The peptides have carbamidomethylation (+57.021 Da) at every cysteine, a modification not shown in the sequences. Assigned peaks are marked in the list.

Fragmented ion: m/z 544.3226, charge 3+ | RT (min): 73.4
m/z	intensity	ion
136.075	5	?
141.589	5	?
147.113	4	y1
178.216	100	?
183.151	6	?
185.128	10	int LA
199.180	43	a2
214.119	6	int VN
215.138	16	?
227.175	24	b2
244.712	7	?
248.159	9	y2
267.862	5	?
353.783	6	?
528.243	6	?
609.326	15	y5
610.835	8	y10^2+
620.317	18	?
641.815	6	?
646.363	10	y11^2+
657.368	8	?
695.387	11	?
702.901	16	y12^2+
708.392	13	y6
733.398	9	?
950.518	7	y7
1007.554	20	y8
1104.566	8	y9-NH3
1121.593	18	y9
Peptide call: ILLAVNGK[GG]VFDVTK (confidence 99%)
Calculated monoisotopic mass: 1629.9454 Da; Share of listed intensity explained: 50%; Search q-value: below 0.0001; Source protein: Membrane-associated progesterone receptor component 2 (PGRMC2, O15173); Position in protein: 119-132; Measured neutral mass: 1629.946 Da

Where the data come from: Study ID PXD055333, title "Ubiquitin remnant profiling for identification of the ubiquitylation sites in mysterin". The biological source of the sample is Homo sapiens. Sample conditions: strain: HEK293T; material: cells; genotype: mysterin wild type overexpression; extract: K-ε-GG ubiquitin remnant peptide enrichment. Enzyme: trypsin. The spectra come from Orbitrap Fusion Lumos, and fragmentation was by HCD.